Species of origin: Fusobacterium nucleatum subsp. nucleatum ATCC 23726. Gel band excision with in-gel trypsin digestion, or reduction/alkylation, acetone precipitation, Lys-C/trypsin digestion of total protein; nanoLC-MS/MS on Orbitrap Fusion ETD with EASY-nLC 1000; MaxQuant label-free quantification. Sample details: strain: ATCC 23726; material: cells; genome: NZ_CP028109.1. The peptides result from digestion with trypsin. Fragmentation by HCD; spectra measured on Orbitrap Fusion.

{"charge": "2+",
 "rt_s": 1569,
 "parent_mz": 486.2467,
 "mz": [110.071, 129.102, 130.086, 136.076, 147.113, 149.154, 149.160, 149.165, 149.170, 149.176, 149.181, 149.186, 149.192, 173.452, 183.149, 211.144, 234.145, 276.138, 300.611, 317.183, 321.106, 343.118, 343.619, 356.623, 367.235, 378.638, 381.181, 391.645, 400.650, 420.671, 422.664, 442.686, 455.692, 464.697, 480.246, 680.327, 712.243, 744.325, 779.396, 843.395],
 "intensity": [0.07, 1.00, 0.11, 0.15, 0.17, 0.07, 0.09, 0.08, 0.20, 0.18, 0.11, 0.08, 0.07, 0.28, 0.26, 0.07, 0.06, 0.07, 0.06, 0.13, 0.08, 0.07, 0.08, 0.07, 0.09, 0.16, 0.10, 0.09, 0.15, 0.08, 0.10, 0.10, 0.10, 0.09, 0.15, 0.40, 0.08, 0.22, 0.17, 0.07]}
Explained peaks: 147.11: y1; 234.15: y2; 381.18: y3; 744.33: y6; 843.40: y7; 129.10: y1-H2O; 130.09: y1-NH3; 317.18: y3-CH4SO; 480.25: y4-CH4SO; 680.33: y6-CH4SO; 779.40: y7-CH4SO; 211.14: b2-NH3; 136.08: immonium Y
Peptide: KVAEYM[+15.9949]SK
Confidence: 99%
PTMs: oxidation on M6
Calculated mass: 970.4794 Da
Intensity explained: 48%
Backbone bonds with an ion: 5 of 7
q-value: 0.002
From protein: peptidylprolyl isomerase (HMPREF0397_0661, D5RBS6)
Protein positions: 554-561
Protein's organism: Fusobacterium nucleatum
Order taken from the database: A3-Y5